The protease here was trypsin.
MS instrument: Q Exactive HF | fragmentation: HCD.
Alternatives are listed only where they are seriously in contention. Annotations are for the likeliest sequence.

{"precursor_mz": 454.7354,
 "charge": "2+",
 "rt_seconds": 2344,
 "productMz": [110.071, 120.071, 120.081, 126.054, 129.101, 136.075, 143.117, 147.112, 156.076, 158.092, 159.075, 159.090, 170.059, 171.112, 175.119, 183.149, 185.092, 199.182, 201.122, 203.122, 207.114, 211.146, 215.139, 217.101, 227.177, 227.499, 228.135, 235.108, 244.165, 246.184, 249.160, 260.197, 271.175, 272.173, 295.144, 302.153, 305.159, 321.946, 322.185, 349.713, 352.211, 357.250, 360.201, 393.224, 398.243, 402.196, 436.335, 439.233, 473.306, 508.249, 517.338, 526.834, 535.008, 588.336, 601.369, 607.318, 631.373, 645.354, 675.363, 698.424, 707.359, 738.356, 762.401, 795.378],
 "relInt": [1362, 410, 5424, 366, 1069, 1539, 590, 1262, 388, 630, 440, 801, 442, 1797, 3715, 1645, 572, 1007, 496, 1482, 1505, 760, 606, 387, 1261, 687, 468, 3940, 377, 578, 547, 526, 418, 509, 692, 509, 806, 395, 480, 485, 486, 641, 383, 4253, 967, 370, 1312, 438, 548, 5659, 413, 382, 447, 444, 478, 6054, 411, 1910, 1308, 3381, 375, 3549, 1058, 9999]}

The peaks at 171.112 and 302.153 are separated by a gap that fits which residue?
The residue mass of methionine (M) is 131.040, which matches the gap of 131.041.

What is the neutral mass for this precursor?
Computed: 907.456 Da. Method: (m/z − 1.00728) × 2.

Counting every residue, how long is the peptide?
Number of residues: 8.

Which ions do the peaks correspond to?
175.119 [y1], 322.185 [y2], 393.224 [y3], 508.249 [y4], 607.318 [y5], 738.356 [y6], 795.378 [y7], 171.112 [b2], 302.153 [b3], 158.092 [y1-NH3], 305.159 [y2-NH3], 143.117 [a2], 120.081 [immonium F]

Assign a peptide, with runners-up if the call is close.
LGMVDAFR
Assignment confidence: 99%